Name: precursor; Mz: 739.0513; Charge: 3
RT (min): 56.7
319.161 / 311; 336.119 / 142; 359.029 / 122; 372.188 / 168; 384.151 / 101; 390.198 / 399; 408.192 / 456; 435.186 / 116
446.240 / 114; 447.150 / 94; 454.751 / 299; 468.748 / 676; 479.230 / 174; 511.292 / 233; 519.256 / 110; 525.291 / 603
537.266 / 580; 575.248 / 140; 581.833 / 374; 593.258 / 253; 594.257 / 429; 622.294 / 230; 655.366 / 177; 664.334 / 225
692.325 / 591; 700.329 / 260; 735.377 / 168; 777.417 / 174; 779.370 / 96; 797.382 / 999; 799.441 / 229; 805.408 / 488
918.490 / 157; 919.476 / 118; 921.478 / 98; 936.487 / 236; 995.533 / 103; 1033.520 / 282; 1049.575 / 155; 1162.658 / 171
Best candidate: KSVLAADNHLIFIGSNINSSD [0.85]
Elemental formula: C96H155N27O33 | Calculated mass: 2214.1281 Da | Cleavages seen: 4 of 20 | Termini: one end was not made by the enzyme | Order taken from the database: K1-H9, I13-D21
Peak annotations:
319.161 / 311 [?]; 336.119 / 142 [?]; 359.029 / 122 [?]; 372.188 / 168 [internal IGSN]; 384.151 / 101 [?]; 390.198 / 399 [?]; 408.192 / 456 [?]; 435.186 / 116 [?]
446.240 / 114 [?]; 447.150 / 94 [?]; 454.751 / 299 [?]; 468.748 / 676 [b9(2+)]; 479.230 / 174 [?]; 511.292 / 233 [?]; 519.256 / 110 [?]; 525.291 / 603 [b10(2+)]
537.266 / 580 [?]; 575.248 / 140 [?]; 581.833 / 374 [b11(2+)]; 593.258 / 253 [?]; 594.257 / 429 [?]; 622.294 / 230 [?]; 655.366 / 177 [b12(2+)]; 664.334 / 225 [?]
692.325 / 591 [?]; 700.329 / 260 [?]; 735.377 / 168 [?]; 777.417 / 174 [?]; 779.370 / 96 [?]; 797.382 / 999 [?]; 799.441 / 229 [?]; 805.408 / 488 [?]
918.490 / 157 [?]; 919.476 / 118 [?]; 921.478 / 98 [?]; 936.487 / 236 [b9]; 995.533 / 103 [?]; 1033.520 / 282 [?]; 1049.575 / 155 [b10]; 1162.658 / 171 [b11]

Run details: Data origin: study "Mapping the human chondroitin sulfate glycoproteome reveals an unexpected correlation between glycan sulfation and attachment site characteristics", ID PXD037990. enzyme=trypsin. Spectra were acquired by HCD fragmentation; the instrument was Orbitrap Fusion.